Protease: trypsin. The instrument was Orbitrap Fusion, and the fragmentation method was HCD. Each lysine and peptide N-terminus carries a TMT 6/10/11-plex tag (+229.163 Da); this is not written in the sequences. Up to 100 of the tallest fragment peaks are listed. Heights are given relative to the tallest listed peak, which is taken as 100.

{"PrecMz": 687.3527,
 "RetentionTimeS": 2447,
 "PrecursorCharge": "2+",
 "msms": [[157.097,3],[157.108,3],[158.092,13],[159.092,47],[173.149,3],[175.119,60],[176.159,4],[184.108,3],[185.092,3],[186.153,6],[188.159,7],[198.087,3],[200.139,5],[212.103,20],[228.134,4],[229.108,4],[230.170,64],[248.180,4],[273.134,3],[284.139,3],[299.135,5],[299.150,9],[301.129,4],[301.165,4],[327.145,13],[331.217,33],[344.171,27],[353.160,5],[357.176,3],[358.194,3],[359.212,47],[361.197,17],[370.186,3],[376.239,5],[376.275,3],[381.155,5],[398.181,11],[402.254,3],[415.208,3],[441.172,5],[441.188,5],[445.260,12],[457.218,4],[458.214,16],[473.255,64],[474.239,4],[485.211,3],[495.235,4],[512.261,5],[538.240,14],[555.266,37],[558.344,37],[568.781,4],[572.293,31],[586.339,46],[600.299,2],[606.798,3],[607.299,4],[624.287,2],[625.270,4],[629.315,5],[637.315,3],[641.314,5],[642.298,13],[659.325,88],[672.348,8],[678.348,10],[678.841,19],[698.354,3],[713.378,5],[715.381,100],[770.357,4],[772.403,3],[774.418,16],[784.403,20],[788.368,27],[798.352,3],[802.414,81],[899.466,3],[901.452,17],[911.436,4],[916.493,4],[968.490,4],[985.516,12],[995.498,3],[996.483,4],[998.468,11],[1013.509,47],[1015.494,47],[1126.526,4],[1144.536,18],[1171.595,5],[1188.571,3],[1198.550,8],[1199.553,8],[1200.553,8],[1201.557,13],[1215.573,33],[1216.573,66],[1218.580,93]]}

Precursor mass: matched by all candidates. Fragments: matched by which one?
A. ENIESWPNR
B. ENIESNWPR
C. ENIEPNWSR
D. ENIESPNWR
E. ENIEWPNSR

Answer: D
Tally of matched b and y ions: 11 for A, 11 for B, 9 for C, 14 for D and 9 for E.

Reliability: 99%
Peak annotations: 175.119 = y1, 361.197 = y2, 572.293 = y4, 659.325 = y5, 788.368 = y6, 901.452 = y7, 1015.494 = y8, 359.212 = b1, 473.255 = b2, 586.339 = b3, 715.381 = b4, 802.414 = b5, 899.466 = b6, 1013.509 = b7, 157.108 = y1-18, 158.092 = y1-17, 344.171 = y2-17, 458.214 = y3-17, 555.266 = y4-17, 641.314 = y5-18, 642.298 = y5-17, 770.357 = y6-18, 998.468 = y8-17, 698.354 = b4-17, 784.403 = b5-18, 995.498 = b7-18, 996.483 = b7-17, 331.217 = a1, 445.260 = a2, 558.344 = a3, 774.418 = a5, 985.516 = a7, 678.348 = precursor-18^2, 678.841 = precursor-17^2, 157.097 = int. SP-28, 184.108 = int. PN-28, 185.092 = int. SP, 200.139 = int. NI-28, 212.103 = int. PN, 228.134 = int. NI, 273.134 = int. NW-28, 299.135 = int. SPN, 301.129 = int. NW, 357.176 = int. NIE, 398.181 = int. PNW, 485.211 = int. SPNW, 159.092 = imm(W), 230.170 = tag ion